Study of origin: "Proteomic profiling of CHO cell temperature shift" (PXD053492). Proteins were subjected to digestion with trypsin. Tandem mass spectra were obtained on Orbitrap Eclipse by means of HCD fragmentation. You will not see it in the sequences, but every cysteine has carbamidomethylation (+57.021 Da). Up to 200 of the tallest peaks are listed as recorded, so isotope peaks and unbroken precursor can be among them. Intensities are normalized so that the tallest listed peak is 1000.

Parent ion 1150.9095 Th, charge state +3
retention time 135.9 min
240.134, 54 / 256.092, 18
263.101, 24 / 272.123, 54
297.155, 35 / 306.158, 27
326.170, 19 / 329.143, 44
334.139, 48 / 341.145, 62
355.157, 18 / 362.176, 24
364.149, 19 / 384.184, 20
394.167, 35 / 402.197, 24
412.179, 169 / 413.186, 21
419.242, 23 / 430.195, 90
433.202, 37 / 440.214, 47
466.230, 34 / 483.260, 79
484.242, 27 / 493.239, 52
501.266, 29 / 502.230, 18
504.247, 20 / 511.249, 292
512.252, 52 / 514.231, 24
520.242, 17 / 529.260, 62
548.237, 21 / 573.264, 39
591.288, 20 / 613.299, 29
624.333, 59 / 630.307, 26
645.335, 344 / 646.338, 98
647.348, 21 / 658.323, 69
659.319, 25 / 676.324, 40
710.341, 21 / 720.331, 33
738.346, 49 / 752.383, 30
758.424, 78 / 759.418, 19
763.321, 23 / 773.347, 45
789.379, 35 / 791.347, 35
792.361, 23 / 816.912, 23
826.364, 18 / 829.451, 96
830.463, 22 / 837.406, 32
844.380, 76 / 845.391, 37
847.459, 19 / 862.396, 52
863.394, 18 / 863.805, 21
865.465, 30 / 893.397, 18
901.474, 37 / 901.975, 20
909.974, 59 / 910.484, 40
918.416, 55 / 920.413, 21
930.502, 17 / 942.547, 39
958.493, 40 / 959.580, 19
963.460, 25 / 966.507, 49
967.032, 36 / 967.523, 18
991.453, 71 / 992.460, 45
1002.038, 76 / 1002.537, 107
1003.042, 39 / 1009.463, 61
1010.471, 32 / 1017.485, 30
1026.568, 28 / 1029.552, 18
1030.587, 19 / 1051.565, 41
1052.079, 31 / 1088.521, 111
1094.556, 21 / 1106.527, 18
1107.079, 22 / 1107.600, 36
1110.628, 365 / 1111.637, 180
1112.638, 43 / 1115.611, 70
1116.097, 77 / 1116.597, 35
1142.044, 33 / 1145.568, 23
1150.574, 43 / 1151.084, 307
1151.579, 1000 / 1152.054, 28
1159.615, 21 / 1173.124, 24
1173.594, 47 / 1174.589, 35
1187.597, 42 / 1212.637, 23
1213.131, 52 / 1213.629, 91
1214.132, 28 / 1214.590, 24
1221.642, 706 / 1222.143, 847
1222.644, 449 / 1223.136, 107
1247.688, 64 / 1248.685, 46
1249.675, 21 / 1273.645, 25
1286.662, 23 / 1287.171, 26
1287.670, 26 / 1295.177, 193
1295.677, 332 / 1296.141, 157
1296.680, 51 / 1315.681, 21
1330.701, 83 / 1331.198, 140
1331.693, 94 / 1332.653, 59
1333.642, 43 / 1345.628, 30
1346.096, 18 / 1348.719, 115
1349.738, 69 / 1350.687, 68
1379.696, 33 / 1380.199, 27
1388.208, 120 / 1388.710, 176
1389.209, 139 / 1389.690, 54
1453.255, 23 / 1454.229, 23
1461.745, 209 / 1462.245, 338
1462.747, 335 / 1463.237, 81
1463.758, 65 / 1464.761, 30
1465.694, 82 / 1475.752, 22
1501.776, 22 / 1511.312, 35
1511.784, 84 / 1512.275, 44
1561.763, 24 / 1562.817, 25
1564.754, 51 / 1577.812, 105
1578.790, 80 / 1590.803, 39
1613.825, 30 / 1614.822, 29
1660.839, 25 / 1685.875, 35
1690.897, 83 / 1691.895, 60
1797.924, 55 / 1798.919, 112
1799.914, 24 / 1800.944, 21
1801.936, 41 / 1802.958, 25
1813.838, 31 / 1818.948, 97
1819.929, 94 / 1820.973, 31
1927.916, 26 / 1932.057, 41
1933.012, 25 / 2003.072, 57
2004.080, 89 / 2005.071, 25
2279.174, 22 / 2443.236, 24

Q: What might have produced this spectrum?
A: DGVGTVFDAFPDQVAIQLNDTHPALAIPELMR
Certainty: 0.99

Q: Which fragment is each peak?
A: int FD (263.101); b_3 (272.123); y_2 (306.158); b_4 (329.143); int FDA (334.139); int PDQ (341.145); a_5 (402.197); b_5-H2O (412.179); y_3 (419.242); b_5 (430.195); int PDQV (440.214); a_6 (501.266); b_6-H2O (511.249); b_6-H2O M+1 (512.252); b_6 (529.260); int PDQVAI (624.333); y_5 (645.335); y_5 M+1 (646.338); b_7-H2O (658.323); b_7 (676.324); y_6 (758.424); b_8-H2O (773.347); b_8 (791.347); y_7 (829.451); b_9-H2O (844.380); b_9 (862.396); b_9 M+1 (863.394); y_16-NH3++ (901.474); y_16-NH3++ M+1 (901.975); y_16++ (909.974); y_8 (942.547); y_17++ (966.507); b_10-H2O (991.453); b_10-H2O M+1 (992.460); y_18++ (1002.038); y_18++ M+1 (1002.537); y_18++ M+2 (1003.042); b_10 (1009.463); b_10 M+1 (1010.471); y_19++ (1051.565); b_11-H2O (1088.521); b_11 (1106.527); y_20-NH3++ (1107.079); y_10 (1110.628); y_10 M+1 (1111.637); y_10 M+2 (1112.638); y_20++ (1115.611); y_21++ (1173.124); y_22-H2O++ (1212.637); y_22-NH3++ (1213.131); y_22-NH3++ M+1 (1213.629); y_22-NH3++ M+2 (1214.132); y_22++ (1221.642); y_22++ M+1 (1222.143); y_22++ M+2 (1222.644); y_22++ M+3 (1223.136); y_11 (1247.688); y_11 M+1 (1248.685); y_23-NH3++ (1286.662); y_23-NH3++ M+1 (1287.171); y_23-NH3++ M+2 (1287.670); y_23++ (1295.177); y_23++ M+1 (1295.677); y_24++ (1330.701); y_24++ M+1 (1331.198); y_24++ M+2 (1331.693); y_12 (1348.719); y_25-NH3++ (1379.696); y_25-NH3++ M+1 (1380.199); y_25++ (1388.208); y_25++ M+1 (1388.710); y_25++ M+2 (1389.209); y_26-NH3++ (1453.255); y_26++ (1461.745); y_26++ M+1 (1462.245); y_26++ M+2 (1462.747); y_26++ M+3 (1463.237); b_30-NH3++ (1564.754); y_14 (1577.812); y_15 (1690.897); y_15 M+1 (1691.895); y_16-H2O (1800.944); y_16-NH3 (1801.936); y_16 (1818.948); y_17 (1932.057); y_18 (2003.072); y_18 M+1 (2004.080); y_18 M+2 (2005.071)

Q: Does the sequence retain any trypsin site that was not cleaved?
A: None present.

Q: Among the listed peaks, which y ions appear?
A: y2, y3, y5, y6, y7, y8, y10, y11, y12, y14, y15, y16, y17, y18, y19, y20, y21, y22, y23, y24, y25 and y26.